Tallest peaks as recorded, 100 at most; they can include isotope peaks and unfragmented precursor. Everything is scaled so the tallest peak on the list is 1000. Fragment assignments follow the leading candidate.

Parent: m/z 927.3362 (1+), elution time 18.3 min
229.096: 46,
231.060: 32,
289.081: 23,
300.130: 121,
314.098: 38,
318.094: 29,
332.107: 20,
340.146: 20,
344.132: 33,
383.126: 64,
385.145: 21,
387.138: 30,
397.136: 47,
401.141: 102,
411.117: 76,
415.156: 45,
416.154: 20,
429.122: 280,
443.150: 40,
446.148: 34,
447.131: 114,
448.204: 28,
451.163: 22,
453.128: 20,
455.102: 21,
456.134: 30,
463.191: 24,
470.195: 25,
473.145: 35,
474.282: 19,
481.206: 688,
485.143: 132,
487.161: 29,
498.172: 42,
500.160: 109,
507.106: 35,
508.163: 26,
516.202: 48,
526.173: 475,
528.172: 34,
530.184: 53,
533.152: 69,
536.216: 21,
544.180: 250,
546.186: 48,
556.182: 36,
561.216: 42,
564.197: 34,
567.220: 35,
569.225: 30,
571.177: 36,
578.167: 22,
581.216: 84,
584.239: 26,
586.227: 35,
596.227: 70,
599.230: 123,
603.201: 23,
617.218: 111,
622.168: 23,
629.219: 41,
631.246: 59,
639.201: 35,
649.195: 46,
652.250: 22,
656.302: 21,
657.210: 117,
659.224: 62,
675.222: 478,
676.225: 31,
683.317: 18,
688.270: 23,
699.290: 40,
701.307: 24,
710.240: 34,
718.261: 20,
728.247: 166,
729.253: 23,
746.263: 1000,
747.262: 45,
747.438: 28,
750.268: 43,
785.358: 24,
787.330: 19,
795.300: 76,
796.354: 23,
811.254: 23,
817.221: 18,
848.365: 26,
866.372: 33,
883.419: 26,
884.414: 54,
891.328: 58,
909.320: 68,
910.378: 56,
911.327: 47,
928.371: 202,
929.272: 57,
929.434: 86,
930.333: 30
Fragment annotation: 229.096 -> int PM | 231.060 -> int DD | 300.130 -> int PMA | 318.094 -> int SDD | 332.107 -> b3 | 415.156 -> int DPMA | 416.154 -> int DPMA 13C | 429.122 -> b4-H2O | 447.131 -> b4 | 463.191 -> y4-H2O | 481.206 -> y4 | 526.173 -> b5-H2O | 544.180 -> b5 | 596.227 -> y5 | 657.210 -> b6-H2O | 675.222 -> b6 | 676.225 -> b6 13C | 718.261 -> a7 | 728.247 -> b7-H2O | 729.253 -> b7-H2O 13C | 746.263 -> b7 | 747.262 -> b7 13C | 909.320 -> precursor-H2O
Putative peptide: ESDDPMAY, 98%
Modified residues: none | Error: -4.1 ppm | Matched intensity: 55% | Observed mass: 926.329 Da

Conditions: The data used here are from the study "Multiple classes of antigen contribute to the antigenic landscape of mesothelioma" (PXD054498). Source organism: Homo sapiens. Sample conditions: material: pleural effusion cells; clinical group: epithelioid malignant pleural mesothelioma; extract: HLA class I peptides (W6/32 immunoprecipitation). Sample preparation did not include digestion with a protease. The experiment used Bruker Daltonics timsTOF series as its mass spectrometer.